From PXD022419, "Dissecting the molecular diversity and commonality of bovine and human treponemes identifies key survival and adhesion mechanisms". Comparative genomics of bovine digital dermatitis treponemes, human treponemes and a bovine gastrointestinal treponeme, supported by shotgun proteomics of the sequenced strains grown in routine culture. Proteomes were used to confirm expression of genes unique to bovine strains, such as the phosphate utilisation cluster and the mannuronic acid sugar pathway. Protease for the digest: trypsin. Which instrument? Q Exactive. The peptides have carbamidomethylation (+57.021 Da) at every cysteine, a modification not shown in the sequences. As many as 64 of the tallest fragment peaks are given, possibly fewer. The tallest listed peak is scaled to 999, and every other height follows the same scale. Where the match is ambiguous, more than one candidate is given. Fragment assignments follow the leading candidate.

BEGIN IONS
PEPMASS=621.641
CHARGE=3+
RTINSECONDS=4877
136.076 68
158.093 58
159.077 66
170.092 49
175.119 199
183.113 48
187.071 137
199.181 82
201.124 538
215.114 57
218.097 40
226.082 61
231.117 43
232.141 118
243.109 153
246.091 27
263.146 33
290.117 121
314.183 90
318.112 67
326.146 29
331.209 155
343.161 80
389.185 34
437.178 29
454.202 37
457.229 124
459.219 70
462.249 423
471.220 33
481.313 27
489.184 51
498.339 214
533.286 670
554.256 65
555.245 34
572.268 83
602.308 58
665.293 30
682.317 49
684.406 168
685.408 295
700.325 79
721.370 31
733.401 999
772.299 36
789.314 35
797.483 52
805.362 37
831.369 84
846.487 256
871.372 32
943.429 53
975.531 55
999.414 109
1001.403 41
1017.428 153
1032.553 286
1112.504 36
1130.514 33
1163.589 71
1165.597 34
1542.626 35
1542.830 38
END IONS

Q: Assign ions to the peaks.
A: 175.119 is y1 +R | 232.141 is y2 +G | 331.209 is y3 +V | 462.249 is y4 +M | 533.286 is y5 +A | 733.401 is y7 +IS | 846.487 is y8 +L | 975.531 is y9 +E | 1032.553 is y10 +G | 1163.589 is y11 +M | 343.161 is b3 +DIN | 471.220 is b4 +Q | 572.268 is b5 +T | 700.325 is b6 +Q | 831.369 is b7 +M | 1017.428 is b9 +GE | 1130.514 is b10 +L | 158.093 is y1-NH3 | 215.114 is y2-NH3 | 314.183 is y3-NH3 | 602.308 is y6-H2O | 554.256 is b5-H2O | 555.245 is b5-NH3 | 682.317 is b6-H2O | 999.414 is b9-H2O | 1112.504 is b10-H2O | 201.124 is a2 | 159.077 is int SA | 187.071 is int GE | 231.117 is int MV | 243.109 is int NQ | 290.117 is int SAM | 318.112 is int MGE | 389.185 is int SAMV

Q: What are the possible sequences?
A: DINQTQMGELISAMVGR
ID confidence: secure